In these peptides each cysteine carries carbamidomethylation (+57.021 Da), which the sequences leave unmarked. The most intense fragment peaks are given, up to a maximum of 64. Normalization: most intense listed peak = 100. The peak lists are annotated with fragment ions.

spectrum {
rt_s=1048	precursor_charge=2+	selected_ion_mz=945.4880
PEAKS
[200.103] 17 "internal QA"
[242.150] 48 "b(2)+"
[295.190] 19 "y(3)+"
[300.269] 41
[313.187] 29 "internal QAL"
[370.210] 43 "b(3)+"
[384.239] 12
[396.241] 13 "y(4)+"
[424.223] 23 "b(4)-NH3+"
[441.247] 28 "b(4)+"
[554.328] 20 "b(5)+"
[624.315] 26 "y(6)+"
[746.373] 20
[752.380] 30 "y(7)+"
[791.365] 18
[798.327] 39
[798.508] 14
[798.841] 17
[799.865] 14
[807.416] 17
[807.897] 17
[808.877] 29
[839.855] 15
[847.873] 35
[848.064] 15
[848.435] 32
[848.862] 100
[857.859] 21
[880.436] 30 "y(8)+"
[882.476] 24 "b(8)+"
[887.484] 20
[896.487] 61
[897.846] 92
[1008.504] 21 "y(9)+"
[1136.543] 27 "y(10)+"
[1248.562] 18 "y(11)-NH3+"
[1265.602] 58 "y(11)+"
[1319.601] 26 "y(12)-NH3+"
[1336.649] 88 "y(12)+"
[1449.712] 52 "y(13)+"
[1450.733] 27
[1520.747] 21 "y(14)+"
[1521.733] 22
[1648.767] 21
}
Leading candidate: LQQALAEQQQQNNTSGK(+4)
Reliability: 99%
Not ruled out: nothing close
PTMs: a SILAC label on K17
Molecular formula: C76H124[2H]4N26O30
Calculated mass: 1888.9541 Da
Mass error: +3.9 ppm
Share of listed intensity explained: 49%
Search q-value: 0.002
Protein: Mediator of RNA polymerase II transcription subunit 31 (MED31, Q9Y3C7)
Location: 115-131
Protein's organism: Homo sapiens

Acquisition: Source organism: Homo sapiens. Conditions of this sample: strain: Jurkat (CD22BBz CAR clone) co-incubated with NALM6; material: cells; time: 15 min co-incubation; extract: phosphopeptides (TiO2 and Fe-NTA enrichment); fraction: high pH fraction 5. Cleavage enzyme: trypsin. Acquired on Q Exactive HF-X with HCD.